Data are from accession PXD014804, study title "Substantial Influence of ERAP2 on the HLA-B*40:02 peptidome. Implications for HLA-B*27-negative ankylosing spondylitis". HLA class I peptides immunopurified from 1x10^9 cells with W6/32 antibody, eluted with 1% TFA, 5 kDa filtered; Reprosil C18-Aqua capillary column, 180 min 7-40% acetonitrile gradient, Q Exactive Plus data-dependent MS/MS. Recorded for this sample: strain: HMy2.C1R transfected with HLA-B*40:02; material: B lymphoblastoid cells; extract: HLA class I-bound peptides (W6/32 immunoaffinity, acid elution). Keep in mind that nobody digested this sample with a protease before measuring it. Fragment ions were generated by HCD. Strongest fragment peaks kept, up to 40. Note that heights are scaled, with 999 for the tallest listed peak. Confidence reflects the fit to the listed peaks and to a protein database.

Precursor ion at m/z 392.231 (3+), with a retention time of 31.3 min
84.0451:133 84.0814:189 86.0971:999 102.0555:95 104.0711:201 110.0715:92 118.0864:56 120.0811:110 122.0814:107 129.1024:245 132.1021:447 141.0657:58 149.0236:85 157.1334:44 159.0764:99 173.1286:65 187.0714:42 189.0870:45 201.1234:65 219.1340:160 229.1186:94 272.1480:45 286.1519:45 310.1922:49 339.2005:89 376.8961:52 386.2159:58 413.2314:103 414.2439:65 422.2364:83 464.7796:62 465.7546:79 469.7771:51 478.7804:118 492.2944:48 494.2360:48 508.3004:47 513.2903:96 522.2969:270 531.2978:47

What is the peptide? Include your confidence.
REKETKALSL 99%

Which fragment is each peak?
132.1021 [y1]; 219.1340 [y2]; 286.1519 [b2]; 414.2439 [b3]; 272.1480 [b4++]; 422.2364 [b7++]; 478.7804 [b8++]; 522.2969 [b9++]; 201.1234 [y2-H2O]; 413.2314 [b7-H2O++]; 469.7771 [b8-H2O++]; 513.2903 [b9-H2O++]; 84.0451 [imm(E-H2O)]; 84.0814 [imm(K-NH3)]; 86.0971 [imm(L/I)]; 102.0555 [imm(E)]

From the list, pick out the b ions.
b2, b3, b4, b7, b8 and b9.

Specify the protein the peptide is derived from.
Myosin-10 (MYH10, P35580), residues 1479 to 1488; number of other genes with the same peptide: 2.

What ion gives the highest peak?
The identity of the m/z 86.0971 peak is imm(L/I): the immonium ion of leucine or isoleucine.

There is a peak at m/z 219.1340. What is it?
The peak at m/z 219.1340 is the ion y2, which here means the last 2 residues (SL), charge 1+.